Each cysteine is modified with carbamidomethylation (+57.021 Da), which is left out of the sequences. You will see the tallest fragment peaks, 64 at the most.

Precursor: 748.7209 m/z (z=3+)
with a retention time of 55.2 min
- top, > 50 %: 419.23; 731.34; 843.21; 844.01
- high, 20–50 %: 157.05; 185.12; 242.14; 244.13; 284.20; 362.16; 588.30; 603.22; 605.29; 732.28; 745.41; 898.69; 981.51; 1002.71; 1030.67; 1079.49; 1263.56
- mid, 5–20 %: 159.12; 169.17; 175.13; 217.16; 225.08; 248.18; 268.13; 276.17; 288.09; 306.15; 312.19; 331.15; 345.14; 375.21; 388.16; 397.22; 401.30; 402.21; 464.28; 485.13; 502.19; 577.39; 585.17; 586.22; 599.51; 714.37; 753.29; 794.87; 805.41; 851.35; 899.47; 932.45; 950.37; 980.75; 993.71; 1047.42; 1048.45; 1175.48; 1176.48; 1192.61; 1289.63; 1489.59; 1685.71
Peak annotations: 157.05 (a2 or y1-18), 175.13 (y1), 185.12 (b2), 284.20 (b3), 312.19 (y2), 588.30 (y4), 745.41 (y12^2), 794.87 (y13^2), 843.21 (y14^2), 898.69 (y15-18^2), 1030.67 (y17^2), 1176.48 (y9), 1289.63 (y10), 1489.59 (y12), 1685.71 (y14)
First choice: ALVFQPVAELKDQ[Deamidated]TDFEHR
Estimated confidence: 0.35
Alternatives: ALVFQPVAELKDQTDFEHR with an M+1 precursor - 0.15
Precursor neutral mass: 2243.141 Da

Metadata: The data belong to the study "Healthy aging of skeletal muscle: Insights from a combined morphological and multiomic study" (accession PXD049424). The sample was obtained from Homo sapiens. Sample conditions: material: skeletal muscle biopsy; clinical group: healthy (no neuromuscular disorder); extract: whole tissue protein lysate, tryptic digest. Digestion of the proteins employed trypsin. Fragmentation by HCD; spectra measured on Orbitrap Fusion Lumos. Fragment tolerance: 0.5 m/z.